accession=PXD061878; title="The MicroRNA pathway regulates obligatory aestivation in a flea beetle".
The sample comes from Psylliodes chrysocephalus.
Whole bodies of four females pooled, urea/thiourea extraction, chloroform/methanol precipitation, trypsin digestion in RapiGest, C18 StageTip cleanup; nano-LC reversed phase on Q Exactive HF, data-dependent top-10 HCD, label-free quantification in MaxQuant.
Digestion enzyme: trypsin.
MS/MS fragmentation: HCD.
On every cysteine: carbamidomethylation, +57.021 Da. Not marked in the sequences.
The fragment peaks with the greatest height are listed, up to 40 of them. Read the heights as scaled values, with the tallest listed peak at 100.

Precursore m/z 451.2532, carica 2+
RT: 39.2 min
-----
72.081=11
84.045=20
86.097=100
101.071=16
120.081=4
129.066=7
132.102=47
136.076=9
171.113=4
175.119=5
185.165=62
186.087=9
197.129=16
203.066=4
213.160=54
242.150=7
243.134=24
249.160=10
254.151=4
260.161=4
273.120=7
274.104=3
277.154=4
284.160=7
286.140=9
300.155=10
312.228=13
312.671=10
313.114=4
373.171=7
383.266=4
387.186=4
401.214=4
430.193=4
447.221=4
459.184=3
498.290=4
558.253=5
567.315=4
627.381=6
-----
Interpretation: IVVADSGQL
How sure: firm
Lower-ranked matches: nothing close
Mods: none
Chemical formula: C39H68N10O14
Error: +0.2 ppm
Bond coverage: 6 of 8
From protein: Peptidyl-prolyl cis-trans isomerase (PSYICH_LOCUS8913, A0A9P0D042)
Neutral mass: 900.492 Da
Residues the ladder does not order: I1-V2, S6-G7
What each peak is:
-----
72.081=11 "immonium V"
84.045=20 "immonium Q-NH3"
86.097=100 "immonium L/I"
101.071=16 "immonium Q"
120.081=4 "none"
129.066=7 "none"
132.102=47 "y1"
136.076=9 "none"
171.113=4 "internal-VA"
175.119=5 "none"
185.165=62 "a2"
186.087=9 "internal-GQ"
197.129=16 "none"
203.066=4 "internal-DS"
213.160=54 "b2"
242.150=7 "y2-H2O"
243.134=24 "y2-NH3"
249.160=10 "none"
254.151=4 "none"
260.161=4 "y2"
273.120=7 "internal-SGQ"
274.104=3 "internal-ADS"
277.154=4 "none"
284.160=7 "none"
286.140=9 "internal-VAD"
300.155=10 "y3-NH3"
312.228=13 "b3"
312.671=10 "none"
313.114=4 "none"
373.171=7 "internal-VADS"
383.266=4 "b4"
387.186=4 "y4-NH3"
401.214=4 "none"
430.193=4 "none"
447.221=4 "none"
459.184=3 "none"
498.290=4 "b5"
558.253=5 "none"
567.315=4 "b6-H2O"
627.381=6 "none"
-----